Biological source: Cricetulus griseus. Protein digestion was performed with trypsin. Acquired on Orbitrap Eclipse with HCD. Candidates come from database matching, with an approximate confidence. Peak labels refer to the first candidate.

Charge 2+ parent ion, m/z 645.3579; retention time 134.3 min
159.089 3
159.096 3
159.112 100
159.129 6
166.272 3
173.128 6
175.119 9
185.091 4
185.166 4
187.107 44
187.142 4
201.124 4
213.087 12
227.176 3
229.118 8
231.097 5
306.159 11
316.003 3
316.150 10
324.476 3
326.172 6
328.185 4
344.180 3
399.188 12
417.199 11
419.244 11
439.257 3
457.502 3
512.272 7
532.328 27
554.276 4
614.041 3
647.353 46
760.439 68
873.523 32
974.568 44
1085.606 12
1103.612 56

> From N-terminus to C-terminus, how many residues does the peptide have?
11 residues long.

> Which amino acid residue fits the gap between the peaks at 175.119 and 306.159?
The gap amounts to 131.040; the matching residue is methionine (M) at residue mass 131.040.

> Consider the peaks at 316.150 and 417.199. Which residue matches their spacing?
The residue mass of threonine (T) is 101.048, which matches the gap of 101.049.

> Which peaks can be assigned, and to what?
175.119 y1, 306.159 y2, 419.244 y3, 532.328 y4, 647.353 y5, 760.439 y6, 873.523 y7, 974.568 y8, 1103.612 y9, 187.107 b2, 316.150 b3, 417.199 b4, 1085.606 y9-H2O, 399.188 b4-H2O, 512.272 b5-H2O, 159.112 a2, 201.124 internal VE-CO, 213.087 internal ET-H2O, 227.176 internal LL, 229.118 internal VE, 231.097 internal ET, 326.172 internal ETL-H2O, 344.180 internal ETL

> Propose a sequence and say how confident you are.
SVETLLDLIMR [near certain]

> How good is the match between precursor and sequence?
The calculated m/z equals 645.3603; accordingly, the error equals -3.7 ppm.

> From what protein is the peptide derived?
small monomeric GTPase (Rab27b, A0A8C2LIB5), residues 173 to 183; the same sequence is also encoded elsewhere (other genes: 1).

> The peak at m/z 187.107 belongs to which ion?
The signal at m/z 187.107 corresponds to b2, namely the first 2 residues (SV), charge 1+.

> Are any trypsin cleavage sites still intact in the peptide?
No, none.